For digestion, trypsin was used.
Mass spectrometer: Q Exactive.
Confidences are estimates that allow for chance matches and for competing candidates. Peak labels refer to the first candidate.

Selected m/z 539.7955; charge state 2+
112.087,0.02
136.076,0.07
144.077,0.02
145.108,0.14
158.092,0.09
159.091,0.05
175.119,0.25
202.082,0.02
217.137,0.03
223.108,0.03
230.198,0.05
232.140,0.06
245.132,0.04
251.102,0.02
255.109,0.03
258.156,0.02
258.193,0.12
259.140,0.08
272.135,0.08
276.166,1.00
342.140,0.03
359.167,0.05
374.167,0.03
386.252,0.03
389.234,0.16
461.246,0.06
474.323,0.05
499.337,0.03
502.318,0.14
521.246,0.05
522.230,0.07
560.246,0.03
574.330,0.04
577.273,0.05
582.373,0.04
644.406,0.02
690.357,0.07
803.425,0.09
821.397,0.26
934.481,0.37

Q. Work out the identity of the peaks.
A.
mz,ion
276.166,y2
821.397,y6
175.119,y1
389.234,b2
145.108,tag ion
502.318,b3
258.193,b1
803.425,b5
158.092,y1-NH3
259.140,y2-NH3
690.357,y5
577.273,y4
230.198,a1
474.323,a3
159.091,imm(W)
245.132,int(MI)
560.246,y4-NH3
217.137,int(MI-CO)
374.167,y3-NH3
112.087,imm(R-NH3)
258.156,y2-H2O

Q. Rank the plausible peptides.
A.
#1 [iTRAQ4plex]-LMIWDTR (95%)

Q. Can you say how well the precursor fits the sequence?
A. Using the theoretical m/z of 539.7954, one obtains an error of +0.1 ppm.